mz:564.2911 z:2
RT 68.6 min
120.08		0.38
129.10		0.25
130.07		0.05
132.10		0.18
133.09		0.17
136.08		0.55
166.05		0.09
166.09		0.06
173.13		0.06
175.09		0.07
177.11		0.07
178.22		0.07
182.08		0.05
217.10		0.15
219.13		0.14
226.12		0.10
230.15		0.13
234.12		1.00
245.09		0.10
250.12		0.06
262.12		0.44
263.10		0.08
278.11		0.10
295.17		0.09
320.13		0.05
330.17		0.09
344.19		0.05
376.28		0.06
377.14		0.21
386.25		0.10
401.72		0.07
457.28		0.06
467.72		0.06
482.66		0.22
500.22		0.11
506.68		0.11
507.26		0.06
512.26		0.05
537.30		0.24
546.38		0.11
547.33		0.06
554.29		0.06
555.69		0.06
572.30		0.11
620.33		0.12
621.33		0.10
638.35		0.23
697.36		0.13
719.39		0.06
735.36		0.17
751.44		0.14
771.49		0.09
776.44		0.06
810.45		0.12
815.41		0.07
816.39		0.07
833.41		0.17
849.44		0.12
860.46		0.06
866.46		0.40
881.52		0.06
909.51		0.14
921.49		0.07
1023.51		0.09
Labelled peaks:
132.10,y1
295.17,y2
537.30,y4
638.35,y5
751.44,y6
866.46,y7
262.12,b2
377.14,b3
833.41,b7
621.33,y5-NH3
849.44,y7-NH3
245.09,b2-NH3
815.41,b7-H2O
816.39,b7-NH3
234.12,a2
230.15,internal-TK
250.12,internal-NY-CO
263.10,internal-FD
278.11,internal-NY
330.17,internal-DLT
344.19,internal-TKN
457.28,internal-LTKN
507.26,internal-TKNY
120.08,F immonium
136.08,Y immonium
Proposed peptides:
  NFDLTKNYL	99%
Mods: none | Formula: C52H78N12O16 | Monoisotopic mass: 1126.5659 Da | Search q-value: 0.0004 | Protein match: Nck-associated protein 1 (NCKAP1, Q9Y2A7) | Species: Homo sapiens | Neutral mass: 1126.568 Da | Order not fixed by the main ion series: N1-F2, K6-N7

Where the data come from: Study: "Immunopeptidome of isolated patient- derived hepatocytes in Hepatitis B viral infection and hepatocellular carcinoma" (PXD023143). This one is from Homo sapiens. Conditions of this sample: extract: HLA-I bound peptides (immunoprecipitation). Sample preparation did not include digestion with a protease. Recorded with HCD fragmentation (instrument: Orbitrap Fusion Lumos).